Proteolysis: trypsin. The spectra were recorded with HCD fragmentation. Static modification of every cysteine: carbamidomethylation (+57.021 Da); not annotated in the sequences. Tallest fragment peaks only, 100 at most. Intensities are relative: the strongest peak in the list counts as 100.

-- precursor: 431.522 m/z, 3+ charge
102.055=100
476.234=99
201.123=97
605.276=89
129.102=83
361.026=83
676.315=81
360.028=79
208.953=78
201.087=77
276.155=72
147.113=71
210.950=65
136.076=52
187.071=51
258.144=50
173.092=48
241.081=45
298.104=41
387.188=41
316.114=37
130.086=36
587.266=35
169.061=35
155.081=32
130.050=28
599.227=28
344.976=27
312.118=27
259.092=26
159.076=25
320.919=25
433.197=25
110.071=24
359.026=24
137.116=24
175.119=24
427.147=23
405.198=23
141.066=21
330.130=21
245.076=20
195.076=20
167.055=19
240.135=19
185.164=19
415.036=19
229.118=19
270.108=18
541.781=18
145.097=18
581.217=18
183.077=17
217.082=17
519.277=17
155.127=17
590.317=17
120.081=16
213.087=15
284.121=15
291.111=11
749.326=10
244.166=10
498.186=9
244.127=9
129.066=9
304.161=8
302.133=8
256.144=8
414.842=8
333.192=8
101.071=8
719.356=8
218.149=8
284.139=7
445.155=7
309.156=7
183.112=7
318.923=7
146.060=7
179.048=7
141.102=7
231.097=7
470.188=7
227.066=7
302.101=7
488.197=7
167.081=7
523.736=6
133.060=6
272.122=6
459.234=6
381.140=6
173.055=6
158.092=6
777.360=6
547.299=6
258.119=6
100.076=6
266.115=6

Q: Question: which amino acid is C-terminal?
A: It is lysine (K).

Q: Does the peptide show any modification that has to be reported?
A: No reportable modification.

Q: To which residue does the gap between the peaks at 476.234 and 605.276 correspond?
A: Subtraction gives 129.042, which matches the residue mass of glutamate (E) (129.043).

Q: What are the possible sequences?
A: EGEEATAEAEEK
Conf.: confident

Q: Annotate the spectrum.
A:
| m/z | ion |
|---|---|
| 102.055 | a_1 |
| 129.102 | y_1-H2O |
| 130.086 | y_1-NH3 |
| 147.113 | y_1 |
| 159.076 | a_2 |
| 169.061 | b_2-H2O |
| 187.071 | b_2 |
| 244.127 | int(ATA) |
| 258.144 | y_2-H2O |
| 272.122 | int(AEA) |
| 276.155 | y_2 |
| 298.104 | b_3-H2O |
| 302.133 | int(EAT) |
| 312.118 | int(EEA-H2O) |
| 316.114 | b_3 |
| 330.130 | int(EEA) |
| 387.188 | y_3-H2O |
| 405.198 | y_3 |
| 427.147 | b_4-H2O |
| 445.155 | b_4 |
| 476.234 | y_4 |
| 498.186 | b_5-H2O |
| 587.266 | y_5-H2O |
| 599.227 | b_6-H2O |
| 605.276 | y_5 |
| 676.315 | y_6 |
| 777.360 | y_7 |

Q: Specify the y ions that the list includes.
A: y1, y2, y3, y4, y5, y6 and y7.